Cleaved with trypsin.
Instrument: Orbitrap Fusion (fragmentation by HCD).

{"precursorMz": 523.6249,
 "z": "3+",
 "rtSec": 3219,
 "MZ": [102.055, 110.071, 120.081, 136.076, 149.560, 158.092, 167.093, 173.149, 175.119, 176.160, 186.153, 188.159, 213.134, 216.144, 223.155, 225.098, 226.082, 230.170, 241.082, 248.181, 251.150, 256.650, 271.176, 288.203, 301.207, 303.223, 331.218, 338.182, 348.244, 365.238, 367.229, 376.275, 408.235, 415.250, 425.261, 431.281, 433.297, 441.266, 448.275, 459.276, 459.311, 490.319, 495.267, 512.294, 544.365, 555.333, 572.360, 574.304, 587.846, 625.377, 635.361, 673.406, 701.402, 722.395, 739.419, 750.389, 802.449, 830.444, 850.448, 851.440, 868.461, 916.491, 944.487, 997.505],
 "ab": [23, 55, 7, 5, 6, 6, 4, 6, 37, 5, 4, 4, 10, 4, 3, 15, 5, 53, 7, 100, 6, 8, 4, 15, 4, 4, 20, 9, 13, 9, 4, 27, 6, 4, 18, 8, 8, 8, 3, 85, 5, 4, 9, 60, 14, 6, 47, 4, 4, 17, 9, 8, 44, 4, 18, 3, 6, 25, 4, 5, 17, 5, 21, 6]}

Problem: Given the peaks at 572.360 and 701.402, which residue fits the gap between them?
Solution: Here the gap is 129.042, a match for glutamate (E) with its residue mass of 129.043.

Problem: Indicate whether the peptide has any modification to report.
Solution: Reportable modification: yes; a TMT 6/10/11-plex tag on the N-terminus.

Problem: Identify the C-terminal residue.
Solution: Arginine, symbol R.

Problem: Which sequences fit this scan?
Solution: [+229.1629]-TQLEENISHLR (high)

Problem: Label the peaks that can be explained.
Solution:
ion	m/z
E immonium	102.055
H immonium	110.071
y1-NH3	158.092
y1	175.119
y3++	213.134
HL-CO internal	223.155
SH internal	225.098
whole tag	230.170
HL internal	251.150
y4++	256.650
y2-NH3	271.176
y2	288.203
a1	303.223
b1	331.218
ISH internal	338.182
y3-NH3	408.235
y3	425.261
a2	431.281
b2-H2O	441.266
b2	459.276
y4-NH3	495.267
y4	512.294
a3	544.365
b3-NH3	555.333
b3	572.360
y5	625.377
a4	673.406
b4	701.402
y6-NH3	722.395
y6	739.419
a5	802.449
b5	830.444
y7-H2O	850.448
y7-NH3	851.440
y7	868.461
a6	916.491
b6	944.487
y8	997.505